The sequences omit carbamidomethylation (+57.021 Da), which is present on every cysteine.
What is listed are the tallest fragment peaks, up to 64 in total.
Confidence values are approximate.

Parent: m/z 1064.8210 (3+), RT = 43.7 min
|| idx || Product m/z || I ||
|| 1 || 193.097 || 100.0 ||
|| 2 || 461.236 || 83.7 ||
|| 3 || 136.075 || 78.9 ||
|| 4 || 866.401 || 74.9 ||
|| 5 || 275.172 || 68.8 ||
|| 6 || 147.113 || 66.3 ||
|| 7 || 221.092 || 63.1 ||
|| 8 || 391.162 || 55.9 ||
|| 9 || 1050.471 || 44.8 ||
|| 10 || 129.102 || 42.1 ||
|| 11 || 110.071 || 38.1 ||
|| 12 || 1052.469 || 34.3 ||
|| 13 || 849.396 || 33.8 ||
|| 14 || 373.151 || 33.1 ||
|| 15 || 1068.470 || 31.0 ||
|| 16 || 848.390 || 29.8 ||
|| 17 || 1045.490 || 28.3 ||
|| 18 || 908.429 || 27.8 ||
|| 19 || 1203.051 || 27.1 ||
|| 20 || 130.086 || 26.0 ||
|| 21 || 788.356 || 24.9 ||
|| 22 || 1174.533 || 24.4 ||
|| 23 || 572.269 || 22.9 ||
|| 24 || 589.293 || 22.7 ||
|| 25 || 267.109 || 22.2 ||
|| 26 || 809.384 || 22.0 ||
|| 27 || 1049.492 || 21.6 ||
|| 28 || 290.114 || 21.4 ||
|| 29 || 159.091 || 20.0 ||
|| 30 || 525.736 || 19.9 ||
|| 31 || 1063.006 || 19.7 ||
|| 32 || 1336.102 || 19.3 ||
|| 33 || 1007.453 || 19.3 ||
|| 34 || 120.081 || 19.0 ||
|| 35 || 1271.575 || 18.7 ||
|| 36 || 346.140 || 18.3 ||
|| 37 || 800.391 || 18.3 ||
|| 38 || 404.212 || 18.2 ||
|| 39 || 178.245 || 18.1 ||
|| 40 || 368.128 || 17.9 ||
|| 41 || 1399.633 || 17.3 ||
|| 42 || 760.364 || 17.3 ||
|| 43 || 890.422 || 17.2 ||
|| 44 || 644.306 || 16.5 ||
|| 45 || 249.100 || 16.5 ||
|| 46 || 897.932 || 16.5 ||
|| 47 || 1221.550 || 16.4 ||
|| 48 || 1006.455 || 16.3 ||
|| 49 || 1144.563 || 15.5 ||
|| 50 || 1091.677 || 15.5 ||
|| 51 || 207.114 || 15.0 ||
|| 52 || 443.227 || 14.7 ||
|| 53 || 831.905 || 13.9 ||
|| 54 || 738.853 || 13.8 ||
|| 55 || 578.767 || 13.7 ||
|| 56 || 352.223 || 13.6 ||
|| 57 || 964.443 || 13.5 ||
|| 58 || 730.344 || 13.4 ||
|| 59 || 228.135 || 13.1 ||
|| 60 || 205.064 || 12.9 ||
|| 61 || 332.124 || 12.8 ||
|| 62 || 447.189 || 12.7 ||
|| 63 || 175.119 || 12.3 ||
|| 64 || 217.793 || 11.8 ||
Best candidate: GYSTIEHTGFRPSFDVCGIW[+15.9949]GGYQGEGAK
Conf.: high
Elemental formula: C142H202N38O45S | Calculated mass: 3191.4407 Da | Matched intensity: 69% | Precursor neutral mass: 3191.441 Da | Stretches of unproven order: G1-Y2, S3-I5, T8-F10, R11-D15, C17-G18, G22-Y23, G27-A28
Marked peaks:
110.071,immonium H
120.081,immonium F
129.102,y1-H2O
130.086,y1-NH3
136.075,immonium Y
147.113,y1
159.091,immonium W
193.097,a2
221.092,b2
249.100,internal EH-H2O
267.109,internal EH
275.172,y3
290.114,b3-H2O
391.162,b4-H2O
404.212,y4
443.227,y5-H2O
447.189,internal PSFD
461.236,y5
525.736,y10-H2O^2
572.269,y6-NH3
589.293,y6
760.364,a7
788.356,b7
809.384,y8
848.390,b15^2
866.401,y9
897.932,b16^2
1006.455,b18^2
1050.471,y19^2
1063.006,b19^2
1068.470,y10
1203.051,y22^2
1221.550,y12-NH3
1271.575,y23^2
1336.102,y24^2

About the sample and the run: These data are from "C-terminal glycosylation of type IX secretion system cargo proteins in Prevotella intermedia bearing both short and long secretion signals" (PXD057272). The biological source of the sample is Prevotella intermedia ATCC 25611 = DSM 20706. The sample: strain: ATCC 25611; medium: brain-heart infusion and tryptic soy broth with hemin, vitamin K and cysteine; time: 24 h growth. Digestion was done with trypsin. Instrument of acquisition: Orbitrap Fusion Lumos.